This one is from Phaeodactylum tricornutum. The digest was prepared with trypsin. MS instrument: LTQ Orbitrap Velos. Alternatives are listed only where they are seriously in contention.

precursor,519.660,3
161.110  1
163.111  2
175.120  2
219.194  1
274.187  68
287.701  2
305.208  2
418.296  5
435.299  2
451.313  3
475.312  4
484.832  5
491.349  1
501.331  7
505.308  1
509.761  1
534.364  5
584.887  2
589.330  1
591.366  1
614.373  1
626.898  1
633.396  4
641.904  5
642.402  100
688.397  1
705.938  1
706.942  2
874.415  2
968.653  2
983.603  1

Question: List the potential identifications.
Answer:
1. (+304.21)-IRPVVVVTDVR (prob. 99%)

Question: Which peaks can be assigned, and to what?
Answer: 175.120 (y1+), 274.187 (y2+), 589.330 (y5+), 688.397 (y6+), 418.296 (b1+), 287.701 (b2++), 435.299 (b5++), 968.653 (b6+), 484.832 (b6++), 534.364 (b7++), 584.887 (b8++), 642.402 (b9++), 633.396 (b9-H2O++)

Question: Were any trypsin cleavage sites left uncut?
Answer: None.

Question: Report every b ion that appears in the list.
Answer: b1, b2, b5, b6, b7, b8 and b9.

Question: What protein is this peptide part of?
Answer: Saccharopine dehydrogenase NADP binding domain-containing protein (PHATRDRAFT_41409, B7GE54), residues 1476 to 1486.

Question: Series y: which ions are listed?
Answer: y1, y2, y5 and y6.